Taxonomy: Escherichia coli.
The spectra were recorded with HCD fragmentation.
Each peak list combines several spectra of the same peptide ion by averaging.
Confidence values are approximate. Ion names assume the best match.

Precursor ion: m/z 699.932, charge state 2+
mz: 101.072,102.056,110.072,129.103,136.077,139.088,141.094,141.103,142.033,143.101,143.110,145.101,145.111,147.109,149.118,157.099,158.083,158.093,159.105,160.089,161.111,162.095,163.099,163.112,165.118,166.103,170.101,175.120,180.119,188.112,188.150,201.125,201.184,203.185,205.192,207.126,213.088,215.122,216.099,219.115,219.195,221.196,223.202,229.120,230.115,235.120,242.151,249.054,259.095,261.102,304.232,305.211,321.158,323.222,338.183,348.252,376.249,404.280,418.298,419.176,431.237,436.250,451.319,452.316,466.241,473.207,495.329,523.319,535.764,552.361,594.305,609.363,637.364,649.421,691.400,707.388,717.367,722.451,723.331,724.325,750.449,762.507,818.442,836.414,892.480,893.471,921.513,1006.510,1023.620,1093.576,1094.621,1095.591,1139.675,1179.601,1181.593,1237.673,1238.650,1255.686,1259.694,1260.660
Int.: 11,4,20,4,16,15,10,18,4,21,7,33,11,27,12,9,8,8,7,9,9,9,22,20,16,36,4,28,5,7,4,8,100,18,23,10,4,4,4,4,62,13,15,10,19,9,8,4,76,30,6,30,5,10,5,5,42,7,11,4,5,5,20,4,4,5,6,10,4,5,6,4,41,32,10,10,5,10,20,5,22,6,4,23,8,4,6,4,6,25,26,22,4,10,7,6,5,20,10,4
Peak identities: 305.211 intact tag, 348.252 a1, 376.249 b1, 451.319 y1, 452.316 y1 13C, 495.329 a2, 523.319 b2, 552.361 y2, 609.363 a3, 637.364 b3, 649.421 y3, 722.451 a4, 750.449 b4, 762.507 y4, 1023.620 y6
Matches:
#1 (+304.21)-AFNLPTK(+304.21) (0.99)
Modifications: an iTRAQ 8-plex tag on the N-terminus and an iTRAQ 8-plex tag on K7
Monoisotopic mass: 1397.8492 Da
Taxon: Escherichia coli